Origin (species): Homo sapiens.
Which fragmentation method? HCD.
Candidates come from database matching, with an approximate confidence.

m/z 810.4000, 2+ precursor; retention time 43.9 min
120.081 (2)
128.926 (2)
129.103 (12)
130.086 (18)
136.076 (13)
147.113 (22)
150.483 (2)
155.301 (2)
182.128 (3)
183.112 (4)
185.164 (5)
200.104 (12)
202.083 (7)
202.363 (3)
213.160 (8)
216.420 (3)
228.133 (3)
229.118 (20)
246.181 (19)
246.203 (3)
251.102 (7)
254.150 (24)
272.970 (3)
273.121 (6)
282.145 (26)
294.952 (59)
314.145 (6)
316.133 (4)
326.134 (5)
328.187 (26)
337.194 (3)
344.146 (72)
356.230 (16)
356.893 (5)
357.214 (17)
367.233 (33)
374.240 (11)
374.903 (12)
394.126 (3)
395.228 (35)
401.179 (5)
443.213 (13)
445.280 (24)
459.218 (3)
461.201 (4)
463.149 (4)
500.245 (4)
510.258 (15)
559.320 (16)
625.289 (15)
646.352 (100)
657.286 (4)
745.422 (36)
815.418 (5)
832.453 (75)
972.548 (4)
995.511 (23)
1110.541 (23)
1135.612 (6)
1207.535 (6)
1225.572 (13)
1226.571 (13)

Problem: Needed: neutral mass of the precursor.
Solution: With 1.00728 as the proton mass, (m/z − 1.00728) × 2 = 1618.785 Da.

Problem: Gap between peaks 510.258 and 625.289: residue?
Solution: The difference is 115.031, which corresponds to aspartate (D), residue mass 115.027.

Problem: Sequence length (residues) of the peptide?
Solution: Residue count: 15.

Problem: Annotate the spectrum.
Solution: 147.113 (y1 +K); 246.181 (y2 +V); 374.240 (y3 +Q); 445.280 (y4 +A); 559.320 (y5 +N); 646.352 (y6 +S); 745.422 (y7 +V); 832.453 (y8 +S); 995.511 (y9 +Y); 1110.541 (y10 +D); 1225.572 (y11 +D); 282.145 (b3 +[-17.0265]-QAV); 395.228 (b4 +L); 510.258 (b5 +D); 625.289 (b6 +D); 129.103 (y1-H2O); 130.086 (y1-NH3); 356.230 (y3-H2O); 357.214 (y3-NH3); 254.150 (a3); 367.233 (a4); 185.164 (int VL-CO); 200.104 (int AQ); 202.083 (int SN); 213.160 (int VL); 228.133 (int QV); 229.118 (int LD); 251.102 (int YS); 273.121 (int SNA); 314.145 (int NAQ); 328.187 (int VLD); 344.146 (int LDD); 394.126 (int DDY); 401.179 (int SNAQ); 443.213 (int VLDD); 136.076 (Imm-Y); 1226.571 (y11 isotope)

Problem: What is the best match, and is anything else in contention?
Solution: [-17.0265]-QAVLDDYSVSNAQVK (prob. 99%)

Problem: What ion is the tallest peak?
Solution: It is y6 at m/z 646.352: the last 6 residues (SNAQVK), charge 1+.